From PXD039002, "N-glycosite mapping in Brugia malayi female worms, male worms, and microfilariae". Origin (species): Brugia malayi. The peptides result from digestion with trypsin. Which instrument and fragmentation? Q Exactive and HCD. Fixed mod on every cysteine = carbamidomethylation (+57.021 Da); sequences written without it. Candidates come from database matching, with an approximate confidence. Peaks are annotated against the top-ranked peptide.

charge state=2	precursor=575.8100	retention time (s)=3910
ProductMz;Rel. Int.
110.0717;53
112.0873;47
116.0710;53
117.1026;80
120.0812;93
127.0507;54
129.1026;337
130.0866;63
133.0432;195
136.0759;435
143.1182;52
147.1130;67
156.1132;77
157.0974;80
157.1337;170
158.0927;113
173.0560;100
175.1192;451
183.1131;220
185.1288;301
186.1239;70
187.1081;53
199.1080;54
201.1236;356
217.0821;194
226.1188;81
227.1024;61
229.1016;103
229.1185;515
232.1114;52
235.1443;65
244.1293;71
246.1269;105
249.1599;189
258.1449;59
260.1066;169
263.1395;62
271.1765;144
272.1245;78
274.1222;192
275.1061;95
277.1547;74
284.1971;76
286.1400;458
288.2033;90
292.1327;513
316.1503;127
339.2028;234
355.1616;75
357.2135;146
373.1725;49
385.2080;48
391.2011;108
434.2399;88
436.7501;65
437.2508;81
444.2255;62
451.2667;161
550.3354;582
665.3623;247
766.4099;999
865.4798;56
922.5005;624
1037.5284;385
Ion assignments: 112.0873 -> immonium R-NH3, 129.1026 -> internal GV-CO, 136.0759 -> immonium Y, 157.0974 -> internal GV, 158.0927 -> y1-NH3, 173.0560 -> internal DG, 175.1192 -> y1, 201.1236 -> a2, 217.0821 -> internal TD, 229.1185 -> b2, 235.1443 -> internal VY-CO, 249.1599 -> internal YL-CO, 258.1449 -> a3, 263.1395 -> internal VY, 271.1765 -> y2-NH3, 272.1245 -> internal DGV, 277.1547 -> internal YL, 286.1400 -> b3, 288.2033 -> y2, 316.1503 -> internal VTD, 357.2135 -> a4, 373.1725 -> internal DGVT, 385.2080 -> b4, 434.2399 -> y3-NH3, 451.2667 -> y3, 550.3354 -> y4, 665.3623 -> y5, 766.4099 -> y6, 865.4798 -> y7, 922.5005 -> y8, 1037.5284 -> y9
Best match: IDGVTDVYLR
ID confidence: 99%
PTMs: none; Formula: C51H83N13O17; Theoretical neutral mass: 1149.6030 Da; Precursor error: +2.1 ppm; Bond coverage: 9 of 9; From protein: Hypoxia up-regulated protein 1 (Bm5992, A0A0H5SB56); Protein's organism: Brugia malayi; Measured neutral mass: 1149.605 Da; Residues whose order the peaks leave open: none